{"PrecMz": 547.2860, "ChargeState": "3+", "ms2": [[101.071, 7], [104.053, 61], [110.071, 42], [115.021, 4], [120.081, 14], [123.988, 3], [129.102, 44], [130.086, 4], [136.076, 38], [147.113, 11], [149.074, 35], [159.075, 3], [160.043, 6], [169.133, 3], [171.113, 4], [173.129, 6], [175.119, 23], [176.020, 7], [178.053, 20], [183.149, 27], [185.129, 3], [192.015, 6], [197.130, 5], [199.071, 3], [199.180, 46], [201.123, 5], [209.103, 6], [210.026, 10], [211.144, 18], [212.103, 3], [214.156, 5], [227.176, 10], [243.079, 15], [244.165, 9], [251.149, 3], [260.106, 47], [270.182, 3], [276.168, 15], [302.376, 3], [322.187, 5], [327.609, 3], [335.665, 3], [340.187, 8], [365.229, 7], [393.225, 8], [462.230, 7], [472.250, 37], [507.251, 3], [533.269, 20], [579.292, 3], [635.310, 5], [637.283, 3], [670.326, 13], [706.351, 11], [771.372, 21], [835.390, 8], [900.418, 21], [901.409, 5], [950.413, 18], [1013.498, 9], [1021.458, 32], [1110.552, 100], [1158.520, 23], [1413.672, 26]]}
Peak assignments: {"y1": 175.12, "y4": 472.25, "y5": 635.31, "y6": 706.35, "y7": 835.39, "y8": 950.41, "y9": 1021.46, "y10": 1158.52, "y13": 1413.67, "b2": 227.18, "a2": 199.18, "internal-ALH": 322.19, "internal-AALH": 393.23, "H immonium": 110.07, "Y immonium": 136.08}
Likeliest peptide: LLAALHADEAYPAER
Assignment confidence: 99%
Modifications: none; Precursor error: -0.2 ppm; Share of listed intensity explained: 34%; Bonds covered: 9 of 14; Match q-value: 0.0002; Observed mass: 1638.836 Da; Order not fixed by the main ion series: A3-L5, P12-E14
Probably mixed in: MQIGVPLETHAGETR [z=3] - b2 260.11, y2 276.17, y4 462.23, y5 533.27, y6 670.33, y7 771.37, y8 900.42, y9 1013.50, y10 1110.55

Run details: The protein sample was treated with trypsin for digestion. Run on Orbitrap Fusion. Fragment peaks have been charge-reduced to 1+ wherever their charge could be determined.